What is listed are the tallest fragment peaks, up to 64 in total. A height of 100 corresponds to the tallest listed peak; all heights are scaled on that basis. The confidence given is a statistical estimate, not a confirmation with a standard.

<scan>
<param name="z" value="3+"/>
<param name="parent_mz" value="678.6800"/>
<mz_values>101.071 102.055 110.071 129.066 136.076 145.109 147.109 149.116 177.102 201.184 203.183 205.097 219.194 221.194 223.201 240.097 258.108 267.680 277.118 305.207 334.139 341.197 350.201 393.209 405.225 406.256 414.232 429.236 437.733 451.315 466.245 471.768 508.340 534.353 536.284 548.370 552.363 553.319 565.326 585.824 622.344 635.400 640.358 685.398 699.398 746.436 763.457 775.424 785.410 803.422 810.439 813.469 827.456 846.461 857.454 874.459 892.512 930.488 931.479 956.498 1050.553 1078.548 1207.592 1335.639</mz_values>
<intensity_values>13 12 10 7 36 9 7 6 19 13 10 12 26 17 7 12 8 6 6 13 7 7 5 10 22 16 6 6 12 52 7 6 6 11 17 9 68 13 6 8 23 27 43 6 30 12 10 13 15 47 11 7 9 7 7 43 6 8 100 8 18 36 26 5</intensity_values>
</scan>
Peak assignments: y1 +K(itraq8) 451.32; y2 +T 552.36; y3 +M(ox) 699.40; y3^2 350.20; y4 +Q 827.46; y4^2 414.23; y5 +E 956.50; b1 +(itraq8)-T 406.26; b2 +F 553.32; b3 +S 640.36; b4 +Y 803.42; b5 +A 874.46; b6 +G 931.48; b7 +F 1078.55; b8 +E 1207.59; b9 +Q 1335.64; y2-H2O 534.35; y2-H2O^2 267.68; y3-CH4SO 635.40; y3-H2O^2 341.20; y4-CH4SO 763.46; y4-NH3 810.44; y4-H2O^2 405.23; b3-H2O 622.34; b4-H2O 785.41; a4 775.42; a5 846.46; a7 1050.55; internal AG 129.07; internal GF-CO 177.10; internal GF 205.10; internal EQ-H2O 240.10; internal EQ 258.11; internal FE 277.12; internal GFE 334.14; imm. Q 101.07; imm. E 102.06; imm. Y 136.08
Peptide call: (itraq8)-TFSYAGFEQM(ox)TK(itraq8)
P(correct): 0.90
Matched intensity: 76%
Cleavages seen: 11 of 11
Neutral mass: 2033.018 Da
Residues the ladder does not order: none

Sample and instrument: Source organism: Phaeodactylum tricornutum. Recorded for this sample: material: cells. The protease used was trypsin. Mass spectrometer: LTQ Orbitrap Velos.